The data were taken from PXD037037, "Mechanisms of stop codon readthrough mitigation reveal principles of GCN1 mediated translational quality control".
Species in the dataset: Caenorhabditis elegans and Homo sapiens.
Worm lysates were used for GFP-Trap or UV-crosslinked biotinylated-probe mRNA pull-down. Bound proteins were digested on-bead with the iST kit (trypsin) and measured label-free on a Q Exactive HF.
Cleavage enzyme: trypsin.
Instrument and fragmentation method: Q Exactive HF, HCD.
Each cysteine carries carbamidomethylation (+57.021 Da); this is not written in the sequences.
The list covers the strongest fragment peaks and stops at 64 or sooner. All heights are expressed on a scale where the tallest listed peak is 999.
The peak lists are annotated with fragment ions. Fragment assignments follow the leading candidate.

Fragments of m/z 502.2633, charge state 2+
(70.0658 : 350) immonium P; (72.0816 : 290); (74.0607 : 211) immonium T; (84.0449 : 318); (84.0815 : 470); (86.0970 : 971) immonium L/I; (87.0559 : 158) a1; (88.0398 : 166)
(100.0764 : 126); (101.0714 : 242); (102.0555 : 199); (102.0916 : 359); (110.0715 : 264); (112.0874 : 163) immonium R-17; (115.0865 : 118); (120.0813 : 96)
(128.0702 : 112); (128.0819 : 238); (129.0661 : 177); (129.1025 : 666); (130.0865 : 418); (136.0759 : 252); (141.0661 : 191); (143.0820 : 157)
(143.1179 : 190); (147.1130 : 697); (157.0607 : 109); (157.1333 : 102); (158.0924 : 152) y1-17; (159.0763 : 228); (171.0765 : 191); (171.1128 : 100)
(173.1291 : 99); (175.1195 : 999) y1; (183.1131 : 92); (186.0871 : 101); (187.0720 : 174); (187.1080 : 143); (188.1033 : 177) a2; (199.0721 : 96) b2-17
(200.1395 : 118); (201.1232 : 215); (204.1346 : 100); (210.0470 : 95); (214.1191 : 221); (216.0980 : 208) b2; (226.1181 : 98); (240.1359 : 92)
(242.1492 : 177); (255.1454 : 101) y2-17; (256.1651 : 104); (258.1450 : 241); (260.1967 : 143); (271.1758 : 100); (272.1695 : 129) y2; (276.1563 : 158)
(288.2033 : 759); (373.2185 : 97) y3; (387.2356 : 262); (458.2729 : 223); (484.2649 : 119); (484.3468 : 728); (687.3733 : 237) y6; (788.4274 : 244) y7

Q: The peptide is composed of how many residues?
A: The peptide is 9 residues long.

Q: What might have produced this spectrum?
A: {"NTTSNITPR": "98%"}

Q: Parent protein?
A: Cell division cycle protein 27 homolog (mat-1, Q9N593, Caenorhabditis elegans), residues 253 to 261.

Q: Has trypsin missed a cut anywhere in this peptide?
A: The peptide contains none.